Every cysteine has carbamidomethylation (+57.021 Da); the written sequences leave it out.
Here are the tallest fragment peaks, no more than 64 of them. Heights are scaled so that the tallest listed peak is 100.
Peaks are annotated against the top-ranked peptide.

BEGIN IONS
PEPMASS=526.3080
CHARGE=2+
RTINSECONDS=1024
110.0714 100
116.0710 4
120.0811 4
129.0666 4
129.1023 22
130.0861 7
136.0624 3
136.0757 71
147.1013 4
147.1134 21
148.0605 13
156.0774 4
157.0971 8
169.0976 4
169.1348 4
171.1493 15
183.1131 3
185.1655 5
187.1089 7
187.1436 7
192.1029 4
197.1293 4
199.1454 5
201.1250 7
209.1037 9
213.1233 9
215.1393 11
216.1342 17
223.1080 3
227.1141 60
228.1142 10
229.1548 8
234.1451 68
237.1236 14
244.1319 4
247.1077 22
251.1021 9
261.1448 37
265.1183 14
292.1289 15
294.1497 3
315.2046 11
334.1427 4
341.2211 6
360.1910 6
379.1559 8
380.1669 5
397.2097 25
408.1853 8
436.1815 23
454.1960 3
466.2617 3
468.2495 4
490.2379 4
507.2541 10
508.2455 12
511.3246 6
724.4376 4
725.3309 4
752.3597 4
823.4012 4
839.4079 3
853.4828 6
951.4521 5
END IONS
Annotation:
147.11  y1 +K
315.20  y3 +PA
511.32  y5 +PV
724.44  y8 +AAA
853.48  y9 +E
199.15  b2 +VV
129.10  y1-H2O
130.09  y1-NH3
201.13  y2-NH3
171.15  a2
Candidate peptides:
#1 VVEAAAPVPAK | strong
Modified residues: none
Order taken from the database: P7-V8, P9-A10

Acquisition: The proteins underwent trypsin digestion. Note that the data were acquired on Orbitrap Exploris 240 with HCD fragmentation.